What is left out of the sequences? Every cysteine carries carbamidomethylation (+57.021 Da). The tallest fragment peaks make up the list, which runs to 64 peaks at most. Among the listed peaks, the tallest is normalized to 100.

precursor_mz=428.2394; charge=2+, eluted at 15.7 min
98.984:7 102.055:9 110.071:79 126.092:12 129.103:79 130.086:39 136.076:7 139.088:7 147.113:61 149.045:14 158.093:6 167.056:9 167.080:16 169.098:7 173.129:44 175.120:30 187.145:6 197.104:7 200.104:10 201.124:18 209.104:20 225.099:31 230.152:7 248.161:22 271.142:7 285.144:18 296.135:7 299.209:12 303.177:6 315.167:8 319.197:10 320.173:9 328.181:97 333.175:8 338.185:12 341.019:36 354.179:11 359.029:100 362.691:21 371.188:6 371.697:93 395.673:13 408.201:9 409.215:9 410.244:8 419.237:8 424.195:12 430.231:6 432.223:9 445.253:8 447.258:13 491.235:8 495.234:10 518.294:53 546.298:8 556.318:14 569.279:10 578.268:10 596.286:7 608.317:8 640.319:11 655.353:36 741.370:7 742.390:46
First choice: ISHAQATK
Posterior probability: 99%
PTMs: none
Formula: C36H62N12O12
Theoretical neutral mass: 854.4610 Da
Precursor error: +3.8 ppm
Matched intensity: 65%
Backbone bonds with an ion: 7 of 7
Neutral mass: 854.464 Da
Fragment ions:
98.984 7 unassigned
102.055 9 unassigned
110.071 79 Imm-H
126.092 12 unassigned
129.103 79 y1-18
130.086 39 y1-17
136.076 7 unassigned
139.088 7 unassigned
147.113 61 y1
149.045 14 unassigned
158.093 6 unassigned
167.056 9 unassigned
167.080 16 unassigned
169.098 7 unassigned
173.129 44 a2
175.120 30 unassigned
187.145 6 unassigned
197.104 7 internal-SH-28
200.104 10 internal-AQ
201.124 18 b2
209.104 20 internal-HA
225.099 31 internal-SH
230.152 7 y2-18
248.161 22 y2
271.142 7 internal-AQA
285.144 18 unassigned
296.135 7 internal-SHA
299.209 12 unassigned
303.177 6 unassigned
315.167 8 unassigned
319.197 10 y3
320.173 9 b3-18
328.181 97 y6^2
333.175 8 unassigned
338.185 12 b3
341.019 36 unassigned
354.179 11 unassigned
359.029 100 unassigned
362.691 21 y7-18^2
371.188 6 unassigned
371.697 93 y7^2
395.673 13 unassigned
408.201 9 internal-HAQA
409.215 9 unassigned
410.244 8 unassigned
419.237 8 precursor-18^2
424.195 12 internal-SHAQ
430.231 6 y4-17
432.223 9 unassigned
445.253 8 unassigned
447.258 13 y4
491.235 8 unassigned
495.234 10 unassigned
518.294 53 y5
546.298 8 unassigned
556.318 14 unassigned
569.279 10 unassigned
578.268 10 unassigned
596.286 7 unassigned
608.317 8 b6
640.319 11 unassigned
655.353 36 y6
741.370 7 unassigned
742.390 46 y7

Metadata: The sample was sourced from Bombyx mori. The sample: material: whole animal; time: pupa, day 3 post-pupation; stage: pupa. Enzyme: trypsin. Tandem mass spectra were obtained on Orbitrap Exploris 480 by means of HCD fragmentation.